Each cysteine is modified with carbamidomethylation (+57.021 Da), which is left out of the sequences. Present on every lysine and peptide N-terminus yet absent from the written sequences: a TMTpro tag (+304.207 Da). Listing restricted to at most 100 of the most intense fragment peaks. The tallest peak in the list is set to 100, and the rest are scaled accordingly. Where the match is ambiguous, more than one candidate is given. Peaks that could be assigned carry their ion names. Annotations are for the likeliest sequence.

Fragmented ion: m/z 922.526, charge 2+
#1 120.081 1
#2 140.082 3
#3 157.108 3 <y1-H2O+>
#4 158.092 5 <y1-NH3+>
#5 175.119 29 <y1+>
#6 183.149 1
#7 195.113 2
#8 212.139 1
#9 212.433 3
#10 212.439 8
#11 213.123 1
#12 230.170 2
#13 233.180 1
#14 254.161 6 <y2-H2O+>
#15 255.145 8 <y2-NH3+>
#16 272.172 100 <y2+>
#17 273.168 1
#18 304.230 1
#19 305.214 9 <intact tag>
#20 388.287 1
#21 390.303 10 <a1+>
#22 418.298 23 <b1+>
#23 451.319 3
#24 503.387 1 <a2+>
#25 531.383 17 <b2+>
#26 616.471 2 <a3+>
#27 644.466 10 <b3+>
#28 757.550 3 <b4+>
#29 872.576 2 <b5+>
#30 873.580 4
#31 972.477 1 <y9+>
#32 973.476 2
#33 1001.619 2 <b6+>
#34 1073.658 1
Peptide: ILIIDEATANVDPR
Estimated probability: 99%
Modifications: only the fixed ones | Calculated mass: 1843.0376 Da | Explained intensity: 86% | Cleavages seen: 8 of 13 | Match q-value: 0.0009

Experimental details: Source organism: Rattus norvegicus. Conditions of this sample: material: whole brain. Enzyme used for proteolysis: trypsin. Fragmentation: HCD; instrument: Orbitrap Fusion.